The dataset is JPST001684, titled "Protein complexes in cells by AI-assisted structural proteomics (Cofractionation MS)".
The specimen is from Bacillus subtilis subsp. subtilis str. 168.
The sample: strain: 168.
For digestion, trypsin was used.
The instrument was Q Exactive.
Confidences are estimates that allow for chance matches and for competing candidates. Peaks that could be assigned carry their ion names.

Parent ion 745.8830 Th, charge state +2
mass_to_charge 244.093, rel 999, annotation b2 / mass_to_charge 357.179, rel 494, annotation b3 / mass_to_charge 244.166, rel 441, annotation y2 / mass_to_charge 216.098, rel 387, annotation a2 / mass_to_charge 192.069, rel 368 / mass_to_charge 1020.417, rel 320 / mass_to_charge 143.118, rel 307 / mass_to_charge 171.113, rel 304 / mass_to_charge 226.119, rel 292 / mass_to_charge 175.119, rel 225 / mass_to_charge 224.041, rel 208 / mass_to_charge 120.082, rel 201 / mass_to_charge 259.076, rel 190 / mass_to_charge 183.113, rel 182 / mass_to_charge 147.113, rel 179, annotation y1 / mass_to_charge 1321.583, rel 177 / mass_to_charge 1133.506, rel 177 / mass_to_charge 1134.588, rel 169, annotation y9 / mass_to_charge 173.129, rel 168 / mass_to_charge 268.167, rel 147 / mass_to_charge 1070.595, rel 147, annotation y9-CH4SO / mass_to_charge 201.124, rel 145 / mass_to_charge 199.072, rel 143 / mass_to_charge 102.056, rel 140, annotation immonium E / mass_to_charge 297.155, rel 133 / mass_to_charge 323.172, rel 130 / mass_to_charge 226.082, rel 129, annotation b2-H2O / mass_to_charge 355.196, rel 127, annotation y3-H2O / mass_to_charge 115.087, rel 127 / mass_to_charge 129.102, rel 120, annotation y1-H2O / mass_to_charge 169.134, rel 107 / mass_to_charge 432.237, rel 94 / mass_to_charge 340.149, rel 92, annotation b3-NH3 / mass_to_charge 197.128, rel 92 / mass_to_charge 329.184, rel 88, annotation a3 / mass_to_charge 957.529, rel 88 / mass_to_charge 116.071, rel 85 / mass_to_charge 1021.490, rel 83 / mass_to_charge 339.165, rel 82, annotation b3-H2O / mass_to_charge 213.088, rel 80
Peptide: NEILQLM(+15.99)M(+15.99)IEPK (90%)
Formula: C64H111N15O21S2 | Monoisotopic mass: 1489.7520 Da | Bond coverage: 4 of 11 | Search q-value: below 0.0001 | Protein match: Vegetative protein 296 (sufC, P80866) | Position in protein: 156-167